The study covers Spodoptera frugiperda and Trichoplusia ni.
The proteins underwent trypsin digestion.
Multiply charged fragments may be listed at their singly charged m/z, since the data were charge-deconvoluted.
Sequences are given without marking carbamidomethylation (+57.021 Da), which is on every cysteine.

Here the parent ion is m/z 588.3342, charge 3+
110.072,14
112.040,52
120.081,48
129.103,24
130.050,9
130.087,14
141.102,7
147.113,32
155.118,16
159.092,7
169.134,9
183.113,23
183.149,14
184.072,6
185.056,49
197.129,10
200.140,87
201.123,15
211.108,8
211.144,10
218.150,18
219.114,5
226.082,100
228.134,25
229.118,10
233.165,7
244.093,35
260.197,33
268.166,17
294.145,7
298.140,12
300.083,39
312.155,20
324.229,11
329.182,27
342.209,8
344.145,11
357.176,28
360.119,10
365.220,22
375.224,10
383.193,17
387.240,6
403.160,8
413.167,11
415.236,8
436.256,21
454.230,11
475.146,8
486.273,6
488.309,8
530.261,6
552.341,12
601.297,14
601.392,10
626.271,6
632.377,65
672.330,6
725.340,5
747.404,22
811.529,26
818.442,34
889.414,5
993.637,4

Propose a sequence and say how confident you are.
NLNINHM(ox)VPILLDLK (0.99)

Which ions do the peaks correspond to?
200.140: a2, 260.197: y2, 147.113: y1, 811.529: y7, 228.134: b2, 129.103: y1-H2O, 130.087: y1-NH3, 110.072: imm. H, 552.341: PILLD internal, 324.229: PIL internal, 601.392: y5, 375.224: y3, 211.108: b2-NH3, 488.309: y4, 993.637: y9-CH4SO